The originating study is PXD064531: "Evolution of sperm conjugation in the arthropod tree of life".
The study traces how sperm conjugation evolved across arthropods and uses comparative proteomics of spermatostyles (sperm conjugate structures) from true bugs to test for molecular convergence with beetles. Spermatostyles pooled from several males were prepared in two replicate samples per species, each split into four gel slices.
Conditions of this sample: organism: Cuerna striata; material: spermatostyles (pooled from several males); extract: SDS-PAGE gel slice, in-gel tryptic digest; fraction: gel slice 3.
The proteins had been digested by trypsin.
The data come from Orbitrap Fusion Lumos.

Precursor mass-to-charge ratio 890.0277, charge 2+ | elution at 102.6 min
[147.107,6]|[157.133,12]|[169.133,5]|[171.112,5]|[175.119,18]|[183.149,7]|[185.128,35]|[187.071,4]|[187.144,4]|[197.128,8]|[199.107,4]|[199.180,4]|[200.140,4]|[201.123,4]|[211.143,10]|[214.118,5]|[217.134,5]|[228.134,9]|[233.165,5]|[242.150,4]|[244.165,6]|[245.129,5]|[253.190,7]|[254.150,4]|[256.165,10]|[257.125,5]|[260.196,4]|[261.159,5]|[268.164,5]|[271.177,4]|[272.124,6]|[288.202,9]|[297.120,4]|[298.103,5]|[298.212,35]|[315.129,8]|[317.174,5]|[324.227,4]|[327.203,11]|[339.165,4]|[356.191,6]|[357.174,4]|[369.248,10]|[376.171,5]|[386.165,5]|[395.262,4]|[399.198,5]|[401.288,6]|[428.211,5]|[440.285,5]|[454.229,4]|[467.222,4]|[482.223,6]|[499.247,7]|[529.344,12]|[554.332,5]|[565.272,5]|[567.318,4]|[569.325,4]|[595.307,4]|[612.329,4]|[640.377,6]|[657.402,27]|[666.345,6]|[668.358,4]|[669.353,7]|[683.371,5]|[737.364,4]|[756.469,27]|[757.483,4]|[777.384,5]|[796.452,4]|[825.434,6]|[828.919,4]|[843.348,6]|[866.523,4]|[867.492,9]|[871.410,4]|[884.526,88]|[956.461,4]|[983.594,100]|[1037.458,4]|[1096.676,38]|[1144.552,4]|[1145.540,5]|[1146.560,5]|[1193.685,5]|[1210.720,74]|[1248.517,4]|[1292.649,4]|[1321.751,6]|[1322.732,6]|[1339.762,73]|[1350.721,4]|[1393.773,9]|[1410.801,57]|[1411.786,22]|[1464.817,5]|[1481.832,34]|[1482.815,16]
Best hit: ALLAAENLVQVQQILR
Estimated probability: 99%
Runners-up: n/a
Modifications: none | Calculated monoisotopic mass: 1778.0414 Da | Intensity explained: 73% | Cleavages seen: 14 of 15 | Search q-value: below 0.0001 | From protein: Peptidase C45 hydrolase domain-containing protein (g.36661, A0A1B6EM68) | Measured neutral mass: 1778.041 Da
Peaks accounted for:
175.119  y(1)
288.202  y(2)
401.288  y(3)
529.344  y(4)
657.402  y(5)
756.469  y(6)
884.526  y(7)
983.594  y(8)
1096.676  y(9)
1210.720  y(10)
1339.762  y(11)
1410.801  y(12)
1481.832  y(13)
185.128  b(2)
298.212  b(3)
369.248  b(4)
440.285  b(5)
569.325  b(6)
683.371  b(7)
796.452  b(8)
271.177  y(2)-NH3
640.377  y(5)-NH3
867.492  y(7)-NH3
1193.685  y(10)-NH3
1321.751  y(11)-H2O
1322.732  y(11)-NH3
1393.773  y(12)-NH3
1464.817  y(13)-NH3
666.345  b(7)-NH3
157.133  a(2)
200.140  int. NL-CO
228.134  int. NL
242.150  int. QI
256.165  int. LAA
257.125  int. QQ
272.124  int. AAE
297.120  int. AEN-H2O
315.129  int. AEN
327.203  int. NLV
339.165  int. ENL-H2O
356.191  int. QVQ
357.174  int. ENL
386.165  int. AAEN
428.211  int. AENL